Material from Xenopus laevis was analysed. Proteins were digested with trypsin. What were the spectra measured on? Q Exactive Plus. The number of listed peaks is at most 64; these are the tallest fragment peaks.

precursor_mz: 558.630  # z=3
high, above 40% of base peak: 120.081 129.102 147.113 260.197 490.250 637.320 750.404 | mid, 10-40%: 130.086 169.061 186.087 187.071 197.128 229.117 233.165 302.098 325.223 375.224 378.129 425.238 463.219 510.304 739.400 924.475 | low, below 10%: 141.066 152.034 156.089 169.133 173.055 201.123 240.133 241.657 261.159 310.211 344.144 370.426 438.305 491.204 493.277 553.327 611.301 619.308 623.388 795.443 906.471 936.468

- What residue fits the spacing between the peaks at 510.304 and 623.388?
  With a residue mass of 113.084, leucine or isoleucine (L/I) matches the gap of 113.084.

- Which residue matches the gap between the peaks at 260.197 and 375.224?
  Gap of 115.027 observed, consistent with residue mass 115.027 for aspartate (D).

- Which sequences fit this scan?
  GQKPVLDGELFN[Deamidated]DIK
Conf.: 0.99

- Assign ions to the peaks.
  637.320 is y5; 260.197 is y2; 129.102 is y1-H2O; 490.250 is y4; 147.113 is y1; 120.081 is F immonium; 750.404 is y6; 375.224 is y3; 378.129 is internal-FN[Deamidated]D; 924.475 is b9; 510.304 is b5; 197.128 is internal-PV; 425.238 is internal-PVLD; 187.071 is internal-GE; 186.087 is b2; 130.086 is y1-NH3; 302.098 is internal-DGE; 325.223 is internal-KPV; 169.061 is b2-NH3; 229.117 is internal-LD; 233.165 is internal-LF-CO; 310.211 is internal-PVL; 173.055 is internal-DG; 795.443 is b8; 169.133 is internal-PV-CO; 438.305 is internal-KPVL; 906.471 is b9-H2O; 619.308 is y5-H2O; 623.388 is b6; 611.301 is internal-PVLDGE; 936.468 is y8; 201.123 is internal-LD-CO; 493.277 is b5-NH3; 261.159 is internal-LF; 344.144 is internal-N[Deamidated]DI

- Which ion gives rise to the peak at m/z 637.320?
  For m/z 637.320, the assignment is y5: the last 5 residues (FNDIK), charge 1+.

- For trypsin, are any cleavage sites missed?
  It has none.